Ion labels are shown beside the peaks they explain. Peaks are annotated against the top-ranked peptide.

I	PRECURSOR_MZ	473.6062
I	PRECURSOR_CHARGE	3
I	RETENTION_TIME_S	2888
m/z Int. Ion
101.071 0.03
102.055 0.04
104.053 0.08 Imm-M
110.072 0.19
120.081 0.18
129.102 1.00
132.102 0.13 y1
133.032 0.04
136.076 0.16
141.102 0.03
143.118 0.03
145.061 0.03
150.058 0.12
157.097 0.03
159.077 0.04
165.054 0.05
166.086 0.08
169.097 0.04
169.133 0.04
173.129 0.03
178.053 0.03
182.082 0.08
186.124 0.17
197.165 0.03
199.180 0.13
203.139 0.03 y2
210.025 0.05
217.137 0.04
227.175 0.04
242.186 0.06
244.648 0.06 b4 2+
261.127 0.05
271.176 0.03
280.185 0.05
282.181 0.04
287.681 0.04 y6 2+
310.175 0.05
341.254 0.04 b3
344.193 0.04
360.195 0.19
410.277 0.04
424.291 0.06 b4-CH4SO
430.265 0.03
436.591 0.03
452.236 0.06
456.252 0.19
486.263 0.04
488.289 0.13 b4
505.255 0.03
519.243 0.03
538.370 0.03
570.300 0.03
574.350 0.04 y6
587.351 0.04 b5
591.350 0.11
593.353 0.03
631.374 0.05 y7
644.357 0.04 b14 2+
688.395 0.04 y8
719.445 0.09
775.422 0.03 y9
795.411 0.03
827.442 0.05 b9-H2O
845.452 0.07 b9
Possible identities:
1. KVIM[Oxidation]VGSGGVGKSAL - 0.99
Mods: oxidation on M4
Chemical formula: C61H111N17O19S
Theoretical neutral mass: 1417.7963 Da
Share of listed intensity explained: 19%
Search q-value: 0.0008
Peptide ends: one end was not made by the enzyme
Order not shown by the fragments: K1-I3, V10-S13

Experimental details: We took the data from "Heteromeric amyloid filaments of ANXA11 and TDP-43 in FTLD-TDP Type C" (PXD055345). The specimen is from Homo sapiens. Sample details: material: prefrontal cortex, sarkosyl-insoluble filament extract; clinical group: FTLD-TDP type C; extract: sarkosyl-insoluble, chymotrypsin digest; fraction: 4. Digestion of the proteins employed chymotrypsin. Precursors were fragmented using HCD; instrument: Q Exactive Plus.